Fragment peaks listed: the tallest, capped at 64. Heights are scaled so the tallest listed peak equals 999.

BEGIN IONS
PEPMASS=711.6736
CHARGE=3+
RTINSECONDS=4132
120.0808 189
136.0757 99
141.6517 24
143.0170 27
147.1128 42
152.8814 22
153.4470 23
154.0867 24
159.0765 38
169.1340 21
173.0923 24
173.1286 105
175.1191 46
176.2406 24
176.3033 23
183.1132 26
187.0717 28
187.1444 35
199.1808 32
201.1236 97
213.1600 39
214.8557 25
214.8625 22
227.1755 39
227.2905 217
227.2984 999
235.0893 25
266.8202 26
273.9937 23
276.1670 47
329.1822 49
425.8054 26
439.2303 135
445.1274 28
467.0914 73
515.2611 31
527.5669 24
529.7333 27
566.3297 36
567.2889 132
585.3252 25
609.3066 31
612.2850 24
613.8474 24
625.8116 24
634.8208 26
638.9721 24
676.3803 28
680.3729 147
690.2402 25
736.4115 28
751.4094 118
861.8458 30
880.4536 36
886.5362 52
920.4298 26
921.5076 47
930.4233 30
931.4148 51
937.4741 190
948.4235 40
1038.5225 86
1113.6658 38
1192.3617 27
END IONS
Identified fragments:
| m/z | ion |
|---|---|
| 175.1191 | y(1) +R |
| 276.1670 | y(2) +T |
| 439.2303 | y(3) +Y |
| 567.2889 | y(4) +Q |
| 680.3729 | y(5) +L |
| 751.4094 | y(6) +A |
| 880.4536 | y(7) +E |
| 937.4741 | y(8) +G |
| 1038.5225 | y(9) +T |
| 201.1236 | b(2) +SL |
| 329.1822 | b(3) +Q |
| 515.2611 | b(4) +W |
| 948.4235 | b(9) |
| 634.8208 | y(11)-18(2+) |
| 183.1132 | b(2)-18 |
| 930.4233 | b(9)-18 |
| 173.1286 | a(2) |
| 920.4298 | a(9) |
| 159.0765 | internal GT |
| 187.0717 | internal GE |
| 120.0808 | imm(F) |
| 136.0757 | imm(Y) |
Top candidate: SLQWM[+15.9949]AGGTFTGEALQYTR
ID confidence: very strong
Other possibilities: none in contention
Modified residues: oxidation on M5
Molecular formula: C94H141N25O30S
Calculated monoisotopic mass: 2131.9997 Da
Mass error: -0.3 ppm
Matched intensity: 41%
Protein's organism: Homo sapiens

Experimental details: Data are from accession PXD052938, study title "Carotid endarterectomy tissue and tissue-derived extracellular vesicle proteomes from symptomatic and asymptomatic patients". Origin (species): Homo sapiens. Tissue was pulverised and extracted in RIPA buffer. EVs were isolated by collagenase digestion, size exclusion chromatography and density gradient ultracentrifugation. Digestion used the PreOmics iST kit (Lys-C/trypsin). Label-free LC-MS/MS was run on an Orbitrap Exploris 480. Proteins were cut into peptides with trypsin. Fragmentation: HCD; instrument: Orbitrap Exploris 480.